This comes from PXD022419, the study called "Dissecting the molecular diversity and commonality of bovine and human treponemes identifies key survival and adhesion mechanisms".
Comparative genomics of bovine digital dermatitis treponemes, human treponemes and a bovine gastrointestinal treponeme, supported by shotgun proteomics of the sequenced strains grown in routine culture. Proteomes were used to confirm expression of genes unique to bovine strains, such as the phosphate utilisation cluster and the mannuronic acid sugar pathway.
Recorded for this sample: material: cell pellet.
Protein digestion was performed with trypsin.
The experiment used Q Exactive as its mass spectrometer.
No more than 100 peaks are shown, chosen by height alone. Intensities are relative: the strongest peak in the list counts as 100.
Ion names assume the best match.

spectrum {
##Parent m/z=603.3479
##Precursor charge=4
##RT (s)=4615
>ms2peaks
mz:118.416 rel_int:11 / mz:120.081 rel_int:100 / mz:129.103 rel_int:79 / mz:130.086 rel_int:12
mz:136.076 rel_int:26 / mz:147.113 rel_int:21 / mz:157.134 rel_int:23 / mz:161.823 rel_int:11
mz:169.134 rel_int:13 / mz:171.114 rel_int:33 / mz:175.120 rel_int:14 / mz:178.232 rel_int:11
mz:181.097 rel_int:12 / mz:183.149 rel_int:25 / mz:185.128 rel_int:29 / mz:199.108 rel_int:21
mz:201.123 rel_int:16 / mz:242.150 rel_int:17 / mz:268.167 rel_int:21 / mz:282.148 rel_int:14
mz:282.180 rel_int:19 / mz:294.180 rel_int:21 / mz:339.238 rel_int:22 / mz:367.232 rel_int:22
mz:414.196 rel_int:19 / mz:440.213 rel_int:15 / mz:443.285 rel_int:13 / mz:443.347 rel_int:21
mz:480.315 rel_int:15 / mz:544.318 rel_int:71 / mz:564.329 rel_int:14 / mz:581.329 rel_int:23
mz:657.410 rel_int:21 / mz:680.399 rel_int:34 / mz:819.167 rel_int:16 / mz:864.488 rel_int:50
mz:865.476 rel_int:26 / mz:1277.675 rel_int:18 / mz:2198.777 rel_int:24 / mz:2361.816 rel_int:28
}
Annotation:
147.11	y_1
294.18	y_2
864.49	y_8
1277.68	y_12
185.13	b_2
581.33	b_6
680.40	b_7
129.10	y_1-H2O
130.09	y_1-NH3
157.13	a_2
242.15	internal IAG
268.17	internal PLG
367.23	internal PLGV
414.20	internal PTTN
480.32	internal PLGVI
120.08	imm. F
Candidate peptides:
  IAEPLGVIAGIVPTTNPTSTAIFK, probability 90%
Mods: none; Molecular formula: C111H184N26O33; Monoisotopic mass: 2409.3519 Da; Error: +4.4 ppm; Backbone bonds with an ion: 7 of 23; Source protein: Aldehyde-alcohol dehydrogenase (adhE, A0A0B7H3C5); Measured neutral mass: 2409.362 Da; Residues the ladder does not order: I1-A2, E3-G6, I8-V12, P13-N16, P17-I22